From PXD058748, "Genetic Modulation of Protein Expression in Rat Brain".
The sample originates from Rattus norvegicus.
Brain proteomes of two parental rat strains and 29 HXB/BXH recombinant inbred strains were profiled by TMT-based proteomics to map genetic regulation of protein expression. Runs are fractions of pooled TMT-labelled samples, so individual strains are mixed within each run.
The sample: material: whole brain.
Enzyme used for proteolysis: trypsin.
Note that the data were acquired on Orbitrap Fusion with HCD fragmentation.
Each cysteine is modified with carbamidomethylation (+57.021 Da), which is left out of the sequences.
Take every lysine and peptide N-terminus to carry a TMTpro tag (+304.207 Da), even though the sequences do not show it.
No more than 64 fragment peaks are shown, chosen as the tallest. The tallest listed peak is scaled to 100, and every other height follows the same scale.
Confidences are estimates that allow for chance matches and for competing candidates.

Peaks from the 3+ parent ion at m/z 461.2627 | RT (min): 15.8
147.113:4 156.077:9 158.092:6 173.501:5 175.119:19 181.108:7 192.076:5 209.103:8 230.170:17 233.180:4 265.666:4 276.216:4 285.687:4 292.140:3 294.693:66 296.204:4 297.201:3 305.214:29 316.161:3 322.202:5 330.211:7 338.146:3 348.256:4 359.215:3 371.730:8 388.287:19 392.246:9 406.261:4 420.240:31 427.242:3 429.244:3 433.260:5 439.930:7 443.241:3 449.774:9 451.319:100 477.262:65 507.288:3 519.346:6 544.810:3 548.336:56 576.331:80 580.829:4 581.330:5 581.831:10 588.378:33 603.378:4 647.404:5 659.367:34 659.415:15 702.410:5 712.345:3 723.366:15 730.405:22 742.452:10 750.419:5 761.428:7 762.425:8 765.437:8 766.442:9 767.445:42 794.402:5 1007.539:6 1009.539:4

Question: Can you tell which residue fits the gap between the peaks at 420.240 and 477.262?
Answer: The difference is 57.022, which corresponds to glycine (G), residue mass 57.021.

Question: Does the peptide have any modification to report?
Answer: Yes. Mods: oxidation on M4.

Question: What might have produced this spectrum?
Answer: DGVM[+15.9949]AHK
P(correct): 99%

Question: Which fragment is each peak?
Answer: 451.319: y1, 576.331: b3, 294.693: y2(2+), 477.262: b2, 548.336: a3, 659.367: b4-CH4SO, 588.378: y2, 420.240: b1, 305.214: cleaved tag, 730.405: b5-CH4SO, 659.415: y3, 723.366: b4, 742.452: y4-CH4SO, 392.246: a1, 209.103: int AH, 330.211: y3(2+), 181.108: int AH-CO, 439.930: precursor-CH4SO(3+), 794.402: b5

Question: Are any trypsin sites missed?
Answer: Zero missed sites.